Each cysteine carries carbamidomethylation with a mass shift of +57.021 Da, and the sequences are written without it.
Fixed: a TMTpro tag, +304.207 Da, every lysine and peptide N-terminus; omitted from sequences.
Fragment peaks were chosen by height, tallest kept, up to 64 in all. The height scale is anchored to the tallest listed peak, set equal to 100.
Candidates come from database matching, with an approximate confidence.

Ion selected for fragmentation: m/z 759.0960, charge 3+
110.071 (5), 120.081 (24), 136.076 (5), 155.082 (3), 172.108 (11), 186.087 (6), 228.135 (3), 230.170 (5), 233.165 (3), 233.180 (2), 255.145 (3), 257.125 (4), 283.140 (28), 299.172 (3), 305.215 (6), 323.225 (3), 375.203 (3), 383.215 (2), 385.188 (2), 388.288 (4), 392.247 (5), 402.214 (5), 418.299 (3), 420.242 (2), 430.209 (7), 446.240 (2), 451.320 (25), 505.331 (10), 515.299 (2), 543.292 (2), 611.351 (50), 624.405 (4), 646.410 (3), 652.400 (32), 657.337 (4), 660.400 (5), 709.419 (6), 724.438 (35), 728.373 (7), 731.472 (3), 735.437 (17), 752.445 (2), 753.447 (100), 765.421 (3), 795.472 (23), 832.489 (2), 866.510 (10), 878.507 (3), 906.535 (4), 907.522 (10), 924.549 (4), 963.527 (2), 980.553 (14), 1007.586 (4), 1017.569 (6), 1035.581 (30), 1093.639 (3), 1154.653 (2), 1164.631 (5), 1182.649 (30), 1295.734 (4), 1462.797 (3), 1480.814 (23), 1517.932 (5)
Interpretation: SLFTPGQFINAALCK (confidence 99%)
PTMs: only the fixed ones | Molecular formula: C92[13C]14H169N21[15N]4O27S | Monoisotopic mass: 2274.2692 Da | Error: -1.3 ppm | Intensity explained: 84% | Order not shown by the fragments: P5-G6
Peaks accounted for: 120.081: immonium F, 155.082: int PG, 186.087: int GQ, 228.135: int IN, 257.125: int NAA, 283.140: int PGQ, 299.172: int INA, 305.215: whole tag, 375.203: int FIN, 392.247: b1, 430.209: int PGQF, 446.240: int GQFI, 451.320: y1, 505.331: b2, 543.292: int PGQFI, 611.351: y2, 624.405: a3, 652.400: b3, 657.337: int PGQFIN, 724.438: y3, 735.437: b4-18, 753.447: b4, 795.472: y4, 832.489: b5-18, 866.510: y5, 907.522: b6, 963.527: y6-17, 980.553: y6, 1007.586: a7, 1017.569: b7-18, 1035.581: b7, 1093.639: y7, 1154.653: a8, 1164.631: b8-18, 1182.649: b8, 1295.734: b9, 1462.797: b11-18, 1480.814: b11

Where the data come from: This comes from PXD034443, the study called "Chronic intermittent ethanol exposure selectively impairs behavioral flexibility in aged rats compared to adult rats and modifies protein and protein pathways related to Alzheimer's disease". The sample was sourced from Rattus norvegicus. Experimental condition: material: hippocampus; time: young adult (8 weeks old at start); tmt mix: ethanol gavage and water gavage rats; fraction: 2. Digestion: trypsin. The instrument used was Q Exactive HF.